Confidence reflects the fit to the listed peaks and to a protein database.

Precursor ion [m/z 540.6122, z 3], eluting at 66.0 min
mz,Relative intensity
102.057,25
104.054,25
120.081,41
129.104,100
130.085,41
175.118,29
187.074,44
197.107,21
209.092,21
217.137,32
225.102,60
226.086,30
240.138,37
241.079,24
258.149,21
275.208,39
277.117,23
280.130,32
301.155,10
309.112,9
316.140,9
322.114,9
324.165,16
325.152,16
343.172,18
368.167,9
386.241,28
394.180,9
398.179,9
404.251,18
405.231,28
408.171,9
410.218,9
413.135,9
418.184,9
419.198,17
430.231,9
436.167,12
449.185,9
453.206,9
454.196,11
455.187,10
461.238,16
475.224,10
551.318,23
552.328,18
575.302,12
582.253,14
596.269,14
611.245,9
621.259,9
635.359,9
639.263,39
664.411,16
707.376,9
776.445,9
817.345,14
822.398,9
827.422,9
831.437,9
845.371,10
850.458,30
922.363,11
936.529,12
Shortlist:
1. QNVEEGLGEIFEKK, 0.90
PTMs: none; Formula: C71H114N18O25; Error: -3.4 ppm; Explained intensity: 35%; Bonds covered: 6 of 13; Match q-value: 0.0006; Species: Corynebacterium glutamicum; Measured neutral mass: 1618.815 Da
Interpreted peaks: {"y2": 275.208, "y3": 404.251, "y4": 551.318, "y5": 664.411, "y7": 850.458, "y10 2+": 575.302, "y1-NH3": 130.085, "y3-H2O": 386.241, "b2-H2O": 225.102, "b2-NH3": 226.086, "b3-H2O": 324.165, "b3-NH3": 325.152, "b4-H2O": 453.206, "b4-NH3": 454.196, "b5-H2O": 582.253, "b6-H2O": 639.263, "immonium F": 120.081}

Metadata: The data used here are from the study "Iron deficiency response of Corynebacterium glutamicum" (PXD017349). Species sampled: Corynebacterium glutamicum ATCC 13032. The study examines how the soil bacterium Corynebacterium glutamicum adjusts its proteome to iron limitation during growth in glucose minimal medium. Wild-type cells were grown with regular (36 µM) or low (1 µM) iron in biological triplicates, with technical replicates, and harvested in late exponential phase. They were analysed by shotgun nanoLC-MS/MS and SWATH-MS quantification. Conditions of this sample: strain: ATCC 13032; genotype: wild type; material: cells; medium: glucose minimal medium; time: late exponential phase; treatment: regular iron; dose: 36 µM iron. Protease: trypsin. Analysis was carried out on TripleTOF 6600.